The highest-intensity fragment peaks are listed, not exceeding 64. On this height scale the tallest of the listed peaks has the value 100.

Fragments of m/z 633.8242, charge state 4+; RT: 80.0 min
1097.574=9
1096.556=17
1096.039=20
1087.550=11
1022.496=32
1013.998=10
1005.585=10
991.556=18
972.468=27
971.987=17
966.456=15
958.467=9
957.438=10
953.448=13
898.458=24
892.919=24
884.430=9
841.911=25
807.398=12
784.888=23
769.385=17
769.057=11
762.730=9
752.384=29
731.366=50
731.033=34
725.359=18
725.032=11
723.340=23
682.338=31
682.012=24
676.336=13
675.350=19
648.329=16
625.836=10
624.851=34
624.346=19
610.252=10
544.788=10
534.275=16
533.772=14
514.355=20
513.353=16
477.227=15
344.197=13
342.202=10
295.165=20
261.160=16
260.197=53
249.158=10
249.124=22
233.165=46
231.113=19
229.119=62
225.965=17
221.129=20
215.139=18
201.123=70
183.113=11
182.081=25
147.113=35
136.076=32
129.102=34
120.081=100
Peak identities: y1 (147.113); y2 (260.197); y5 (675.350); y9++ (544.788); y13++ (784.888); y14++ (841.911); y15++ (898.458); y16++ (971.987); y16+++ (648.329); y17++ (1022.496); y17+++ (682.012); y18++ (1096.039); y18+++ (731.033); b2 (229.119); b3 (342.202); y1-H2O (129.102); y17-NH3++ (1013.998); y18-NH3++ (1087.550); a2 (201.123); internal FT-CO (221.129); internal FT-H2O (231.113); internal IF-CO (233.165); internal FT (249.124); internal IF (261.160); immonium F (120.081); immonium Y (136.076); y18+++ M+1 (731.366)
Matches: {"LDIFTFLNHVEDGLKDHYDIK": 0.99}
PTMs: none
Molecular formula: C117H174N28O35
Monoisotopic mass: 2531.2696 Da
Explained intensity: 58%
Bonds covered: 11 of 20

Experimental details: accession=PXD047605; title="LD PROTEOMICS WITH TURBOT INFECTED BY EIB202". The sample was taken from Scophthalmus maximus. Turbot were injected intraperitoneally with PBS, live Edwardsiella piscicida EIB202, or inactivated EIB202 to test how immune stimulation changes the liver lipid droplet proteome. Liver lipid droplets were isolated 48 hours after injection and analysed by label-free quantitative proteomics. Recorded for this sample: material: liver lipid droplets; time: 48 hours post-injection; treatment: PBS injection (control). The enzyme used for digestion was trypsin. Instrument: Q Exactive HF; fragmentation: HCD.